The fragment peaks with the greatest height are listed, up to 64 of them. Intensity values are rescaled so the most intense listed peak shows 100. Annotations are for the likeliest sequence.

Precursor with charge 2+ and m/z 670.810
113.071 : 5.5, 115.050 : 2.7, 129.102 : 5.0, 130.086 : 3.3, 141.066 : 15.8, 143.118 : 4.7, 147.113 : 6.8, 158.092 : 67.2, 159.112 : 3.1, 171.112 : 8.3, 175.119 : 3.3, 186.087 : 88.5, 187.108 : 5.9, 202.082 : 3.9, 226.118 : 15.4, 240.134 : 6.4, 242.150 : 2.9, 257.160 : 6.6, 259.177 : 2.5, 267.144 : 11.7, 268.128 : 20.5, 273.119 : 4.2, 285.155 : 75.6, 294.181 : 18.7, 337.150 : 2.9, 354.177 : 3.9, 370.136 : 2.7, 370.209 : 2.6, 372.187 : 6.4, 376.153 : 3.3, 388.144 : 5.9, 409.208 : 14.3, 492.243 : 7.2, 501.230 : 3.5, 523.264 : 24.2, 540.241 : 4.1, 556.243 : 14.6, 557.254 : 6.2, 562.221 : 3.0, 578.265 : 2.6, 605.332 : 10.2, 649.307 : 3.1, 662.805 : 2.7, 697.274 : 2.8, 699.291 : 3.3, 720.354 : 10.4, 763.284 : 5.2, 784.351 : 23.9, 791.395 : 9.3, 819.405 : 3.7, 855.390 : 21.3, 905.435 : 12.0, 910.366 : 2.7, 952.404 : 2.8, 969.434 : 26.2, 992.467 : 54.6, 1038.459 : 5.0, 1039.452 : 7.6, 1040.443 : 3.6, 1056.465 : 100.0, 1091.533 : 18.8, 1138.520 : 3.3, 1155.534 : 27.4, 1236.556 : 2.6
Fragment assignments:
- y1 +K, 147.113
- y2 +F, 294.181
- y3 +D, 409.208
- y4 +M[+15.9949], 556.243
- y6 +DL, 784.351
- y7 +A, 855.390
- y8 +N, 969.434
- y9 +S, 1056.465
- y10 +V, 1155.534
- y10²⁺, 578.265
- b2 +NA, 186.087
- b3 +V, 285.155
- b4 +S, 372.187
- y1-H2O, 129.102
- y1-NH3, 130.086
- y4-CH4SO, 492.243
- y5-CH4SO, 605.332
- y6-CH4SO, 720.354
- y7-CH4SO, 791.395
- y8-CH4SO, 905.435
- y8-NH3, 952.404
- y9-CH4SO, 992.467
- y9-H2O, 1038.459
- y10-CH4SO, 1091.533
- b3-H2O, 267.144
- b3-NH3, 268.128
- b4-H2O, 354.177
- b6-NH3, 540.241
- a2, 158.092
- a3, 257.160
- int(AV-CO), 143.118
- int(VS-CO), 159.112
- int(AV), 171.112
- int(VS), 187.108
- int(SN), 202.082
- int(SNA), 273.119
- int(DLM[+15.9949]), 376.153
- int(SNAD), 388.144
Sequence: NAVSNADLM[+15.9949]DFK
Estimated probability: 99%
Also possible: none close
Modifications: oxidation on M9
Intensity explained: 84%
Source protein: Natriuretic peptides A (NPPA, P01160)
Position in protein: 30-41
Measured neutral mass: 1339.605 Da

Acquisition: Sample source (organism): Homo sapiens. The method of fragmentation was HCD.